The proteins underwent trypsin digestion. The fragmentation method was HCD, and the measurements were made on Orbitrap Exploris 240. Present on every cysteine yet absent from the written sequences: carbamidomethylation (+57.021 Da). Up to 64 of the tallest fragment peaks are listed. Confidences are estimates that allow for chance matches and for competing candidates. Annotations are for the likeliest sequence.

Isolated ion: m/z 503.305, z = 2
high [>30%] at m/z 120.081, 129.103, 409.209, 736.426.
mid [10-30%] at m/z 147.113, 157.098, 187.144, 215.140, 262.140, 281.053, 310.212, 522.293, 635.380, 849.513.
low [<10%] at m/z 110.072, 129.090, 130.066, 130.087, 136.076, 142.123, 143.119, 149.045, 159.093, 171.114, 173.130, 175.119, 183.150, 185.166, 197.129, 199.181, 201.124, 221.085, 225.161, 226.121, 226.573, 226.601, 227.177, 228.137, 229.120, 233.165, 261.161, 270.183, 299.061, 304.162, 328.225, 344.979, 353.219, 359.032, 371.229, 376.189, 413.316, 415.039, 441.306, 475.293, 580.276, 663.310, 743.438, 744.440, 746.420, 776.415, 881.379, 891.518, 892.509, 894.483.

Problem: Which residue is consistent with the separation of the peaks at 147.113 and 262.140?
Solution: The separation is 115.027, consistent with aspartate (D) at residue mass 115.027.

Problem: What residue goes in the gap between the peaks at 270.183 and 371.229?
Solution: Spacing 101.046 -> threonine (T), residue mass 101.048.

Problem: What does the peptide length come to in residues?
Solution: It contains 9 residues.

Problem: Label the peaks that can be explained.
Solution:
imm(F)	120.081
a(2)	129.103
y(1)-NH3	130.087
y(1)	147.113
b(2)	157.098
IT-CO internal	187.144
IT-H2O internal	197.129
LI-CO internal	199.181
IT internal	215.140
LI internal	227.177
IF-CO internal	233.165
IF internal	261.161
y(2)	262.140
b(3)	270.183
ITL-H2O internal	310.212
ITL internal	328.225
b(4)-H2O	353.219
b(4)	371.229
IFD internal	376.189
y(3)	409.209
ITLI internal	441.306
TLIF internal	475.293
y(4)	522.293
y(5)	635.380
y(6)	736.426
y(7)	849.513

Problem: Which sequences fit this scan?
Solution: GVITLIFDK (0.99)

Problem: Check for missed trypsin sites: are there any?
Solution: No site was missed.